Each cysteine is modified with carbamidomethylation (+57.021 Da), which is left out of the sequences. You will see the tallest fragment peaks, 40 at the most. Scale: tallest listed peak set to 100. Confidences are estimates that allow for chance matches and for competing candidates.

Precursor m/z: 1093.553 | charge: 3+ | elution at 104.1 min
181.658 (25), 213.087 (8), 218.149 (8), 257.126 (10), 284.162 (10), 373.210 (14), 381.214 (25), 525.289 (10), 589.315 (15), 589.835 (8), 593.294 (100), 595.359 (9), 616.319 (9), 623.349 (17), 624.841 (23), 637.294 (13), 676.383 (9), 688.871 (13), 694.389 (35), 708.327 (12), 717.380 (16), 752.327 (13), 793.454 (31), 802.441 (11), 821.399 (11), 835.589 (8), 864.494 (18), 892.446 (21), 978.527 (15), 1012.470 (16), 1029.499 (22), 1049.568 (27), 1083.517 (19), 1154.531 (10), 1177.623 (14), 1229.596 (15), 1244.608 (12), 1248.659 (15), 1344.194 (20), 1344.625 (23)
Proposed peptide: TTVALHAVANAQAAGGVAAFIDAEHALDPDYAK [very high]
Modified residues: none; Calculated monoisotopic mass: 3277.6368 Da; Bond coverage: 21 of 32; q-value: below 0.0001; Protein match: Protein RecA (recA, P9WHJ3); Species: Mycobacterium tuberculosis; Measured neutral mass: 3277.637 Da; Residues the ladder does not order: T1-A4, L5-H6, A14-G15, V17-A18, A19-I21, A23-E24, P29-D30, A32-K33
Matched peaks: 213.087 -> int DP, 218.149 -> y2, 257.126 -> int ANA, 284.162 -> b3-H2O, 373.210 -> b4, 381.214 -> y3, 525.289 -> b11++, 589.315 -> b12++, 593.294 -> y5, 595.359 -> a6, 616.319 -> b13-NH3++, 623.349 -> b6, 624.841 -> b13++, 676.383 -> b7-H2O, 688.871 -> b15++, 694.389 -> b7, 708.327 -> y6, 717.380 -> b16++, 793.454 -> b8, 802.441 -> b18++, 821.399 -> y7, 864.494 -> b9, 892.446 -> y8, 978.527 -> b10, 1012.470 -> y9-NH3, 1029.499 -> y9, 1049.568 -> b11, 1177.623 -> b12, 1229.596 -> y11, 1248.659 -> b13, 1344.625 -> y12

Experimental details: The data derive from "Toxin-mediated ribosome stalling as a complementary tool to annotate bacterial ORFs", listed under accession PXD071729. The sample comes from Mycobacterium tuberculosis H37Rv. The proteins were cleaved with trypsin. Run on Orbitrap Eclipse.